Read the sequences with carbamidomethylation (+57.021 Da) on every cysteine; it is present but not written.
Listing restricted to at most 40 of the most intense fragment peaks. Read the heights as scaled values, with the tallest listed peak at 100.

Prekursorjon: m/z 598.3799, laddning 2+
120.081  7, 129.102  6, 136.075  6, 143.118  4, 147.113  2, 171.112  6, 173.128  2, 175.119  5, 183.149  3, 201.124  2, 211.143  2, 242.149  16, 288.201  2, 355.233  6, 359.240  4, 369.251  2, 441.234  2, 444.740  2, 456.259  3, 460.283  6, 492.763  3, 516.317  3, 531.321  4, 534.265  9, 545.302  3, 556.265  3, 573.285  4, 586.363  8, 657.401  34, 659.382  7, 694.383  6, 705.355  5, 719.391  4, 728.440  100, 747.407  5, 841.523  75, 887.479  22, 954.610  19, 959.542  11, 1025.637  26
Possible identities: {"AVALIAAINAIR": 0.99}
Formula: C54H98N16O14
Calculated mass: 1194.7448 Da
Precursor mass error: +0.3 ppm
Matched intensity: 70%
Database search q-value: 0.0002
Protein: Uncharacterized protein (PPAR00522_LOCUS6959, A0A7S0UVS8)
Position in protein: 406-417
Neutral mass: 1194.745 Da
Residues whose order the peaks leave open: A1-V2, I8-N9
Ion assignments:
143.12 a2
171.11 b2
175.12 y1
242.15 b3
288.20 y2
355.23 b4
359.24 y3
369.25 int. ALIA
456.26 y4-NH3
586.36 y5
657.40 y6
728.44 y7
841.52 y8
954.61 y9
1025.64 y10

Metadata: Sample from Polytomella sp. SAG 198.80. Cleavage enzyme: trypsin. Analysis was carried out on Q Exactive HF.